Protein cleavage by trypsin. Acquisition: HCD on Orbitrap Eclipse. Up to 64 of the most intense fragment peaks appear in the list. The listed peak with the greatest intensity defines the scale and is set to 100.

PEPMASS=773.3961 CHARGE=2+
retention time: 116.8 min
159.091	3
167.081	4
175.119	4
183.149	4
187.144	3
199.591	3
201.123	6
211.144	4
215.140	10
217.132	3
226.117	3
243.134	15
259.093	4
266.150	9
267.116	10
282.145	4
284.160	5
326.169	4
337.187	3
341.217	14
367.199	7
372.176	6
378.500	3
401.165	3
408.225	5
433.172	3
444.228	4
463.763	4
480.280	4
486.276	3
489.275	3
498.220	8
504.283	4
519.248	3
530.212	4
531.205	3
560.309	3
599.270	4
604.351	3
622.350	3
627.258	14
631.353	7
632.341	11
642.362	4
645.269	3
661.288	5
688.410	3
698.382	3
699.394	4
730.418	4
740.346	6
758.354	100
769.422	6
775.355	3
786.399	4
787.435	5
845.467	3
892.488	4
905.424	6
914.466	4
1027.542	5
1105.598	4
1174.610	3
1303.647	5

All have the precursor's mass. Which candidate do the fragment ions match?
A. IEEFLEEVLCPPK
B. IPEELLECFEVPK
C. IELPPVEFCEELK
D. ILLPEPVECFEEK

Candidate A.

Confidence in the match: 0.99
Peak identities: [(341.217, "y3"), (444.228, "y4"), (914.466, "y8"), (1027.542, "y9"), (1174.610, "y10"), (1303.647, "y11"), (243.134, "b2"), (372.176, "b3"), (519.248, "b4"), (632.341, "b5"), (215.140, "a2")]